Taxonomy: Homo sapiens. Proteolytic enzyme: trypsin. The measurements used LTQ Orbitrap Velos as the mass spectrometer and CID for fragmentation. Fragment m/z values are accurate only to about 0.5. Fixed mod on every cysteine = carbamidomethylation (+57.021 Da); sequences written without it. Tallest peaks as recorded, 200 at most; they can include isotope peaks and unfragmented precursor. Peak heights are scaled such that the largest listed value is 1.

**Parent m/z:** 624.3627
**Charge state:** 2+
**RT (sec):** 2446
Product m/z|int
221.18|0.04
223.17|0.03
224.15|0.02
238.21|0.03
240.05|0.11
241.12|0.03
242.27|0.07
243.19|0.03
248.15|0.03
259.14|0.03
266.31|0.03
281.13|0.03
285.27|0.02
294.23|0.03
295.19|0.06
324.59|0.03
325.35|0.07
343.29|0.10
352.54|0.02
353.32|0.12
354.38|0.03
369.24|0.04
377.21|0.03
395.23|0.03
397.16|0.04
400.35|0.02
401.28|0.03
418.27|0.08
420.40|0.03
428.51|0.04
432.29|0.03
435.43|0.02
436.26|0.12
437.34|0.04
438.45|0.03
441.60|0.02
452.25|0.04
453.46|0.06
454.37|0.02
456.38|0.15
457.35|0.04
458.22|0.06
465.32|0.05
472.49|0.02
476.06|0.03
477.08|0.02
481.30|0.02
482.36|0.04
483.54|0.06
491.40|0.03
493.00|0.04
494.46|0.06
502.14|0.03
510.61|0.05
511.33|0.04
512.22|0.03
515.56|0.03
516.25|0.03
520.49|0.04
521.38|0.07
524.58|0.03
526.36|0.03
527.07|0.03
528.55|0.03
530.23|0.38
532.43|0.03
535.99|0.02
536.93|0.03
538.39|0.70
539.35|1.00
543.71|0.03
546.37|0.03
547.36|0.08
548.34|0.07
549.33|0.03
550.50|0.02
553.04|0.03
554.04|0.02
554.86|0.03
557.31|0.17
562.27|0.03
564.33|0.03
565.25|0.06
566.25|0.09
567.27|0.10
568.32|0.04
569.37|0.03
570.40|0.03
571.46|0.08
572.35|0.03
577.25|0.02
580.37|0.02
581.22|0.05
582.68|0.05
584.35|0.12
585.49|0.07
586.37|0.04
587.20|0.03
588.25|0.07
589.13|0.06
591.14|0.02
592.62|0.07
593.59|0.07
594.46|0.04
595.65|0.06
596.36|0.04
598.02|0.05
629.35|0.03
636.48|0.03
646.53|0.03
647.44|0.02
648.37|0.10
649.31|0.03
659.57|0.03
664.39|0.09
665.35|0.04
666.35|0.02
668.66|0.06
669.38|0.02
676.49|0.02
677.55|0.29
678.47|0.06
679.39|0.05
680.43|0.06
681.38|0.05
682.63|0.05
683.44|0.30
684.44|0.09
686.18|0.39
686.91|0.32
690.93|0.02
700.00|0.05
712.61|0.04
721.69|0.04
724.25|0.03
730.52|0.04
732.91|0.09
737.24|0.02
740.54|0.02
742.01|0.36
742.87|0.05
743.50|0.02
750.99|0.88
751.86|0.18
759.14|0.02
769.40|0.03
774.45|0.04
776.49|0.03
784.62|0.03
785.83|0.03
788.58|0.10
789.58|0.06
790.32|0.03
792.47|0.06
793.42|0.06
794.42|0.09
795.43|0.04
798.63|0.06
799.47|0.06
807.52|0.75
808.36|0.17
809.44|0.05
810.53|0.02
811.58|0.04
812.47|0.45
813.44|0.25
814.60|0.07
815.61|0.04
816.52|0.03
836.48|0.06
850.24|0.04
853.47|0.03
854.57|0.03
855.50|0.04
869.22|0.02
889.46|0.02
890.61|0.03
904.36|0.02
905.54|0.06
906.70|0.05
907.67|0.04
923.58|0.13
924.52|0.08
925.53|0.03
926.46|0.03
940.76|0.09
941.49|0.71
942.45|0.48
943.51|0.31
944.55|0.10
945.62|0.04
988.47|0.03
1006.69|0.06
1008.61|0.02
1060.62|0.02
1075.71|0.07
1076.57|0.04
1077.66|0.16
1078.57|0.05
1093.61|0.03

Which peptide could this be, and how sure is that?
GIK(+8.01)EEVQLTSK(+8.01)
Confidence: 0.99

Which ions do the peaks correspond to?
y3+ (343.29) | b4-H2O+ (418.27) | b4+ (436.26) | b4+ isotope (437.34) | y4+ (456.38) | y4+ isotope (457.35) | y9++ (539.35) | y5-H2O+ (566.25) | y5-NH3+ (567.27) | y5-NH3+ isotope (568.32) | y5+ (584.35) | b6+ (664.39) | y6+ (683.44) | y6+ isotope (684.44) | b7-H2O+ (774.45) | b7+ (792.47) | y7-H2O+ (794.42) | y7+ (812.47) | y7+ isotope (813.44) | b8+ (905.54) | y8-H2O+ (923.58) | y8+ (941.49) | y8+ isotope (942.45) | y9+ (1077.66) | y9+ isotope (1078.57) | b10+ (1093.61)

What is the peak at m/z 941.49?
At m/z 941.49 the ion is y8+, which denotes the last 8 residues (EEVQLTSK), charge 1+.